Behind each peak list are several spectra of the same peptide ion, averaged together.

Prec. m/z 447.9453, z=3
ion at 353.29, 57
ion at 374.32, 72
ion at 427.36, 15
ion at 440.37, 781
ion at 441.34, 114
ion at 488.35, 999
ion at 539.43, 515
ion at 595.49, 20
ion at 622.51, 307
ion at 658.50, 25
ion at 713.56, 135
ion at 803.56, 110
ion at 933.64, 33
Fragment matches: 488.35 is y4 | 803.56 is y7 +TTL | 440.37 is b4 | 539.43 is b5 +V | 622.51 is b6-H2O | 713.56 is a7 | 441.34 is b4 iso1
Sequence: RLLGVTTLDVVR
Estimated confidence: probable
Not ruled out: none in contention
Cleavages seen: 3 of 11
Order not fixed by the main ion series: R1-G4, T6-L8, D9-R12

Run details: The sample analysed here came from Zea mays. Fragmentation technique: HCD. Fragment m/z values are accurate only to about 0.5.